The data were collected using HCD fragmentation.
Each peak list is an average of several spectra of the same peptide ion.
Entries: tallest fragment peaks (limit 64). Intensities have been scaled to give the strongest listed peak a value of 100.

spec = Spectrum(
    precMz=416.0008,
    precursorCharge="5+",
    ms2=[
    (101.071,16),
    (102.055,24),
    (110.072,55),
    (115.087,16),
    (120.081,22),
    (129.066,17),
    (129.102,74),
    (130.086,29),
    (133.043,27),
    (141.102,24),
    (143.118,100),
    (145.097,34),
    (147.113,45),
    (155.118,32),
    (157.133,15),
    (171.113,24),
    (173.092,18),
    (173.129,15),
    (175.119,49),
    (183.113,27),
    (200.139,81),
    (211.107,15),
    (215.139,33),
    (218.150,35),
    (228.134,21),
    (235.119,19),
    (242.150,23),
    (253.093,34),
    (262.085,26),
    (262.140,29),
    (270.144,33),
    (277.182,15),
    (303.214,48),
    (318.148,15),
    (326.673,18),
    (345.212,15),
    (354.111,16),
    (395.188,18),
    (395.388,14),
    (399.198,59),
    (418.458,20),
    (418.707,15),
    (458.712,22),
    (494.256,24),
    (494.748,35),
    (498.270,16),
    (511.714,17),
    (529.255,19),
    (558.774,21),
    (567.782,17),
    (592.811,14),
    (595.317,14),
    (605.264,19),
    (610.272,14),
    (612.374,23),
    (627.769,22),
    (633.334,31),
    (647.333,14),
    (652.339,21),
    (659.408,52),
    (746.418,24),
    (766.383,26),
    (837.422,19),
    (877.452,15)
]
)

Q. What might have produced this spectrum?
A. NIC(cam)EC(cam)SKPHIANGPVHDK
How sure: confident

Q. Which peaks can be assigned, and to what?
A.
immonium E 102.055
immonium H 110.072
y1-H2O 129.102
y1-NH3 130.086
immonium C(cam) 133.043
y1 147.113
a2 200.139
b2-NH3 211.107
b2 228.134
y2 262.140
y6++ 326.673
y3 399.198
y4 498.270
y11++ 592.811
y5 595.317
y6 652.339
y7 766.383
y8 837.422

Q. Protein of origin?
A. Uncharacterized protein YjjI (yjjI, P37342), residues 207 to 224.

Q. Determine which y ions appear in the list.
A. y1, y2, y3, y4, y5, y6, y7, y8 and y11.

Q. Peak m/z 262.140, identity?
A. m/z 262.140 is y2: the last 2 residues (DK), charge 1+.

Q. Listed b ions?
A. b2.